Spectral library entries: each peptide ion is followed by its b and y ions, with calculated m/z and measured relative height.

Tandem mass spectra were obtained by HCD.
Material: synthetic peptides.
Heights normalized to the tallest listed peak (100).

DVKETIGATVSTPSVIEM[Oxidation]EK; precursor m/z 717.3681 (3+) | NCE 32
147.1128 6 y1
212.0990 11 y3++
215.1026 11 b2
423.1908 13 y3
458.2427 15 b9++
472.2402 6 b4
474.7390 52 y8++
552.2334 18 y4
573.2878 14 b5
665.3174 28 y5
686.3719 17 b6
743.3934 12 b7
764.3859 14 y6
814.4305 29 b8
851.4179 26 y7
915.4782 24 b9
948.4706 100 y8
1014.5466 4 b10
1049.5183 7 y9
1136.5504 26 y10

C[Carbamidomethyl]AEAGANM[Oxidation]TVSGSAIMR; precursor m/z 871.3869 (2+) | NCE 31
175.1190 14 y1
232.0750 57 b2
306.1594 8 y2
361.1176 100 b3
432.1548 16 b4
560.2133 7 b6
634.3341 13 y6
674.2562 8 b7
721.3661 38 y7
921.4822 26 y9
1068.5176 18 y10
1182.5605 38 y11
1253.5977 17 y12
1310.6191 54 y13
1381.6562 16 y14
1510.6989 12 y15

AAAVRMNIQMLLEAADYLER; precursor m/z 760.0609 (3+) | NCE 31
143.0815 7 b2
175.1190 14 y1
214.1186 3 b3
304.1616 11 y2
313.1870 2 b4
414.2314 14 b8++
417.2456 10 y3
478.2607 76 b9++
543.7810 67 b10++
580.3090 33 y4
600.3230 31 b11++
600.3286 31 b6
656.8651 6 b12++
695.3359 39 y5
714.3716 16 b7
721.3864 8 b13++
766.3730 69 y6
827.4556 27 b8
837.4101 80 y7
955.5142 57 b9
966.4527 100 y8
1079.5367 50 y9
1086.5547 49 b10
1192.6208 16 y10
1199.6388 26 b11
1312.7228 4 b12
1323.6613 10 y11

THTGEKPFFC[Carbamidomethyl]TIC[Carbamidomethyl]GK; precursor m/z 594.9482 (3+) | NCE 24
147.1128 3 y1
204.1343 4 y2
239.1139 58 b2
340.1616 8 b3
364.1649 5 y3
369.6673 1 y6++
376.1903 1 b7++
397.1830 1 b4
443.2015 1 y7++
449.7245 4 b8++
477.2490 2 y4
523.2587 3 b9++
526.2256 2 b5
565.2621 10 y9++
578.2966 5 y5
603.2740 2 b10++
629.3096 4 y10++
653.7979 2 b11++
654.3206 3 b6
693.8309 1 y11++
710.3399 2 b12++
722.3416 23 y12++
738.3273 8 y6
772.8654 100 y13++
790.3552 1 b13++
818.8660 1 b14++
841.3949 1 y14++
885.3958 6 y7
898.4418 1 b8
1032.4641 2 y8
1045.5101 1 b9
1129.5168 11 y9
1257.6118 1 y10

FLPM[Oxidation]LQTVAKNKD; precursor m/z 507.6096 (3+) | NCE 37
134.0448 52 y1
261.1598 52 b2
262.1397 91 y2
288.1610 27 y5++
376.1827 51 y3
504.2776 55 y4
575.3148 100 y5
582.3081 20 y10++
630.8345 54 y11++
674.3832 32 y6
775.4308 52 y7
903.4894 22 y8
1016.5735 45 y9

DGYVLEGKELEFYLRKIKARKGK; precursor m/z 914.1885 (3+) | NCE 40
147.1128 21 y1
173.0557 14 b2
204.1343 9 y2
332.2292 11 y3
336.1190 100 b3
435.1874 23 b4
559.3674 11 y5
687.4624 9 y6
754.4828 21 y12++
800.5465 16 y7
819.0041 13 y13++
875.5461 28 y14++
928.6414 15 y8
940.0674 30 y15++
1004.1149 11 y16++
1032.6256 60 y17++
1097.1470 33 y18++
1153.6890 39 y19++
1203.2231 8 y20++

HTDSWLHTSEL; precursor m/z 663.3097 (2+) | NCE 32
239.1139 100 b2
439.2012 52 b7++
489.7250 48 b8++
533.2410 26 b9++
586.2831 62 y5
597.7623 30 b10++
627.2521 21 b5
740.3362 93 b6

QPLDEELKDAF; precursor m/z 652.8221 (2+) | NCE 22
166.0863 100 y1
226.1186 2 b2
237.1234 18 y2
339.2027 5 b3
352.1503 9 y3
480.2453 37 y4
483.7244 4 y8++
534.7640 2 b9++
540.2664 11 y9++
570.2826 22 b10++
588.7928 7 y10++
593.3293 35 y5
712.3148 4 b6
722.3719 38 y6
825.3989 4 b7
851.4146 29 y7
966.4415 29 y8
1079.5255 14 y9
1139.5579 5 b10

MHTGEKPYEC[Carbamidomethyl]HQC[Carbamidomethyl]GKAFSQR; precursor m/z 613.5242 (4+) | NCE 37
175.1190 12 y1
261.1269 9 b7+++
269.1067 100 b2
370.1544 9 b3
390.2096 18 y3
537.2780 32 y4
541.2640 9 y9++
589.9279 16 y14+++
608.3151 50 y5
609.7935 14 y10++
689.8088 12 y11++
728.3301 15 y18+++
754.3301 27 y12++
793.4315 25 y7
835.8618 30 y13++
884.3881 90 y14++
953.4622 40 y8
1081.5208 19 y9

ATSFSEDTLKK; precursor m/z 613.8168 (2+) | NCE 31
147.1128 37 y1
173.0921 62 b2
260.1241 8 b3
275.2078 17 y2
388.2918 5 y3
407.1925 4 b4
410.7242 4 y7++
484.2584 27 y8++
489.3395 12 y4
494.2245 4 b5
527.7744 95 y9++
578.2982 51 y10++
604.3665 10 y5
733.4091 17 y6
820.4411 100 y7
967.5095 48 y8
1054.5415 85 y9

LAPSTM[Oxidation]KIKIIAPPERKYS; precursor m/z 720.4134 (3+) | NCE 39
106.0499 1 y1
185.1284 17 b2
199.1077 3 y3++
269.1132 1 y2
390.2060 10 y6++
397.2082 4 y3
438.7323 34 y7++
493.7888 5 b9++
550.3308 6 b10++
553.3093 13 y4
682.3519 3 y5
779.4046 48 y6
876.4574 100 y7
947.4945 46 y8
1060.5786 29 y9
1099.6544 2 b10
1173.6626 17 y10
1301.7576 14 y11
1414.8417 5 y12

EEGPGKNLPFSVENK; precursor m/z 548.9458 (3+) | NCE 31
147.1128 9 y1
259.0925 19 b2
261.1557 31 y2
288.6530 3 y5++
316.1139 2 b3
356.6667 1 b7++
362.1872 1 y6++
390.1983 28 y3
410.7136 100 y7++
413.2087 7 b8++
461.7351 3 b9++
467.2556 3 y8++
489.2667 18 y4
576.2988 83 y5
588.3246 3 y10++
598.2831 5 b6
616.8353 3 y11++
665.3617 17 y12++
693.8724 49 y13++
712.3260 16 b7
723.3672 61 y6
758.3937 4 y14++
820.4199 96 y7
825.4101 14 b8
933.5040 3 y8
1047.5470 5 y9
1232.6633 1 y11

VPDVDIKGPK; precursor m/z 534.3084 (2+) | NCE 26
147.1128 1 y1
197.1284 4 b2
244.1656 1 y2
301.1870 2 y3
312.1554 4 b3
378.7343 1 y7++
411.2238 1 b4
429.2820 1 y4
436.2478 3 y8++
484.7742 100 y9++
526.2507 1 b5
542.3661 2 y5
639.3348 1 b6
657.3930 5 y6
756.4614 5 y7
767.4298 1 b7
824.4512 1 b8
871.4883 14 y8
968.5411 8 y9

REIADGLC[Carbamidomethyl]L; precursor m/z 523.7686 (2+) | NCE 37
132.1019 17 y1
235.6397 1 b4++
286.1510 3 b2
292.1326 40 y2
399.2350 6 b3
470.2722 8 b4
585.2991 47 b5
642.3206 100 b6
755.4046 63 b7
915.4353 9 b8